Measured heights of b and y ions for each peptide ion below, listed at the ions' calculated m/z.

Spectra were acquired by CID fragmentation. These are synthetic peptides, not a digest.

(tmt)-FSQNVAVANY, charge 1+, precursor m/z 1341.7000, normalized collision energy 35
  464.271, 20 <b2>
  592.329, 60 <b3>
  706.372, 320 <b4>
  805.441, 549 <b5>
  876.478, 729 <b6>
  975.546, 999 <b7>
  1046.583, 639 <b8>
  1160.626, 420 <b9>

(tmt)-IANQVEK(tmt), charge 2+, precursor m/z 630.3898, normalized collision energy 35
  343.254, 500 <b1>
  366.726, 10 <y4²⁺>
  376.276, 529 <y1>
  414.291, 320 <b2>
  459.266, 10 <y6²⁺>
  505.318, 430 <y2>
  528.334, 270 <b3>
  604.387, 420 <y3>
  656.393, 400 <b4>
  732.445, 200 <y4>
  755.461, 310 <b5>
  846.488, 509 <y5>
  884.504, 450 <b6>
  917.525, 999 <y6>

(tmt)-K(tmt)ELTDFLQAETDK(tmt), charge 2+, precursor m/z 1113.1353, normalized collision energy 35
  376.276, 380 <y1>
  491.303, 60 <y2>
  587.428, 150 <b1>
  590.824, 10 <y8²⁺>
  592.350, 170 <y3>
  596.853, 10 <b6²⁺>
  653.395, 20 <b7²⁺>
  716.471, 210 <b2>
  717.424, 100 <b8²⁺>
  721.393, 100 <y4>
  752.942, 40 <b9²⁺>
  792.430, 170 <y5>
  817.464, 40 <b10²⁺>
  829.555, 90 <b3>
  867.988, 20 <b11²⁺>
  920.489, 80 <y6>
  925.501, 160 <b12²⁺>
  930.602, 90 <b4>
  1033.573, 180 <y7>
  1045.629, 999 <b5>
  1180.641, 749 <y8>
  1192.698, 140 <b6>
  1295.668, 120 <y9>
  1305.782, 150 <b7>
  1396.716, 110 <y10>
  1433.840, 160 <b8>
  1504.878, 100 <b9>
  1509.800, 120 <y11>
  1633.920, 150 <b10>
  1638.842, 100 <y12>
  1734.968, 30 <b11>
  1849.995, 430 <b12>

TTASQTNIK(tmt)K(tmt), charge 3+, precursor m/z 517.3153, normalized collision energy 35
  203.103, 80 <b2>
  274.140, 10 <b3>
  361.172, 40 <b4>
  367.270, 410 <y2²⁺>
  376.276, 260 <y1>
  423.812, 220 <y3²⁺>
  480.834, 400 <y4²⁺>
  489.230, 90 <b5>
  531.358, 699 <y5²⁺>
  587.835, 130 <b9²⁺>
  590.278, 30 <b6>
  595.387, 340 <y6²⁺>
  638.903, 400 <y7²⁺>
  674.422, 999 <y8²⁺>
  704.321, 20 <b7>
  724.945, 10 <y9²⁺>
  817.405, 50 <b8>

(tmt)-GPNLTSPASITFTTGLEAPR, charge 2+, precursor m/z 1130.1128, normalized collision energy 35
  343.209, 50 <y3>
  472.251, 30 <y4>
  498.287, 230 <b3>
  585.336, 20 <y5>
  611.371, 330 <b4>
  642.357, 70 <y6>
  712.419, 390 <b5>
  743.405, 120 <y7>
  774.407, 20 <y15²⁺>
  799.451, 490 <b6>
  844.452, 120 <y8>
  881.473, 30 <y17²⁺>
  938.494, 20 <y18²⁺>
  967.541, 140 <b8>
  987.021, 40 <y19²⁺>
  991.521, 140 <y9>
  1054.573, 170 <b9>
  1092.568, 350 <y10>
  1167.657, 140 <b10>
  1205.652, 140 <y11>
  1268.705, 100 <b11>
  1292.684, 140 <y12>
  1363.722, 70 <y13>
  1415.773, 80 <b12>
  1460.774, 999 <y14>
  1516.821, 70 <b13>
  1547.806, 539 <y15>
  1617.869, 50 <b14>
  1648.854, 410 <y16>
  1674.890, 30 <b15>
  1761.938, 120 <y17>
  1787.974, 70 <b16>
  1875.981, 10 <y18>
  1917.017, 160 <b17>
  1973.034, 50 <y19>
  1988.054, 50 <b18>

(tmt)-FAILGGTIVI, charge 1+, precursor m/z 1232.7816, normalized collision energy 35
  377.239, 30 <b1>
  448.276, 110 <b2>
  561.360, 250 <b3>
  672.429, 10 <y7>
  674.444, 290 <b4>
  731.465, 150 <b5>
  788.487, 150 <b6>
  889.534, 579 <b7>
  1002.619, 699 <b8>
  1101.687, 999 <b9>